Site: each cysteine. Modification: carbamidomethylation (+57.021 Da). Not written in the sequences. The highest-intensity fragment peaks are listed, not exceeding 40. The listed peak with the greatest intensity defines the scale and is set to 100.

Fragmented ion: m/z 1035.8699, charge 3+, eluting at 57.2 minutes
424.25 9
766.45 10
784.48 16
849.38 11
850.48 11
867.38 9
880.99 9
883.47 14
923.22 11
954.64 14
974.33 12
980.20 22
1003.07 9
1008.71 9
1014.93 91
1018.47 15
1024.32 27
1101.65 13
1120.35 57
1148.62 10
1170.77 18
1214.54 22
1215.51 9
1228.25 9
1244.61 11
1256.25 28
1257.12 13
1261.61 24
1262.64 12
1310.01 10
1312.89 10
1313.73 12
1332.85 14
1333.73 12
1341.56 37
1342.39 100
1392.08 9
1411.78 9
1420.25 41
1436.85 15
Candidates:
1. PAVGVGNGNTPALIDESADILM(+15.99)AVNSVIHSK | 90%
Modifications: oxidation on M22; Elemental formula: C133H221N37O46S; Share of listed intensity explained: 52%; Bonds covered: 12 of 30; Protein match: Aldehyde-alcohol dehydrogenase (adhE, A0A136WFY6); Position in protein: 222-252; Species: Anaerotignum neopropionicum; Observed mass: 3104.588 Da
Fragment assignments:
424.25 9 b5
766.45 10 b9 or y7-H2O
784.48 16 y7
849.38 11 b10-H2O
850.48 11 b10-NH3
867.38 9 b10
880.99 9 b19-H2O(2+)
883.47 14 y8
923.22 11 y17(2+)
954.64 14 y9
974.33 12 unassigned
980.20 22 unassigned
1003.07 9 b21(2+)
1008.71 9 unassigned
1014.93 91 unassigned
1018.47 15 b12-NH3
1024.32 27 unassigned
1101.65 13 y10
1120.35 57 y21(2+)
1148.62 10 b13
1170.77 18 y22(2+)
1214.54 22 y11
1215.51 9 y11+i
1228.25 9 unassigned
1244.61 11 b14-NH3
1256.25 28 y24(2+)
1257.12 13 unassigned
1261.61 24 b14
1262.64 12 b14+i
1310.01 10 unassigned
1312.89 10 unassigned
1313.73 12 unassigned
1332.85 14 y26-H2O(2+)
1333.73 12 unassigned
1341.56 37 y26(2+)
1342.39 100 unassigned
1392.08 9 unassigned
1411.78 9 unassigned
1420.25 41 unassigned
1436.85 15 b29(2+)

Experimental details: Species listed for the study: Acetobacterium wieringae and Anaerotignum neopropionicum DSM 3847. Experimental condition: strain: Acetobacterium wieringae strain JM + Anaerotignum neopropionicum DSM 3847; material: cell pellet; treatment: carbon monoxide with 20 mM acetate; medium: basal medium with 1 mM formate, 0.1 g/L yeast extract, 20 mM acetate, CO/N2/CO2 (50:30:20) headspace; time: day 4; extract: SDS lysate, in-gel trypsin digest; fraction: gel slice 1. The sample was digested using trypsin. Mass spectrometer LTQ Orbitrap, fragmentation CID. Fragment tolerance: 0.5 m/z.